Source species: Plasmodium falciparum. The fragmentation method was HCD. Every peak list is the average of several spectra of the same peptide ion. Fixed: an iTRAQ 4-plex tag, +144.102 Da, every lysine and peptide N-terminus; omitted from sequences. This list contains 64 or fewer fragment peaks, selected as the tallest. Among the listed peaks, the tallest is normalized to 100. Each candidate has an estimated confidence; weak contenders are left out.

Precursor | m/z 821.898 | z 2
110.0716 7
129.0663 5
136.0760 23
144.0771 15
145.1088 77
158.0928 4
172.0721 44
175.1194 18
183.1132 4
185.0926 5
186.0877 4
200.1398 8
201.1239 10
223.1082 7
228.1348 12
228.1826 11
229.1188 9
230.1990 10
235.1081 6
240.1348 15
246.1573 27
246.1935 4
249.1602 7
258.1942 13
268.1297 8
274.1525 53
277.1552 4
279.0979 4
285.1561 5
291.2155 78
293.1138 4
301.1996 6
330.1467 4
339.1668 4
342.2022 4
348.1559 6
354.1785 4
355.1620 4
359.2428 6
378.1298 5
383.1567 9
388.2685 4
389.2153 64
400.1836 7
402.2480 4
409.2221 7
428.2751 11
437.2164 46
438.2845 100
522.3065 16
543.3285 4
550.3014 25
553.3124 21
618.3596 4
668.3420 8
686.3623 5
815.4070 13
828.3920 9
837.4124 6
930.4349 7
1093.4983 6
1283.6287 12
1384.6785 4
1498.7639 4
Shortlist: {"EYLYDFDDFK": 0.99}
Modified residues: only the fixed ones
Elemental formula: C73[13C]6H107N13[15N]2O23
Calculated monoisotopic mass: 1641.7806 Da
Cleavages seen: 9 of 9
Residues the ladder does not order: none
Explained peaks:
438.2845: y2
291.2155: y1
145.1088: whole tag
274.1525: b1
437.2164: b2
246.1573: a1
550.3014: b3
136.0760: imm Y
553.3124: y3
522.3065: a3
815.4070: y5
828.3920: b5
668.3420: y4
409.2221: a2
930.4349: y6
249.1602: int YL-CO
1093.4983: y7
378.1298: int DFD
277.1552: int YL
279.0979: int YD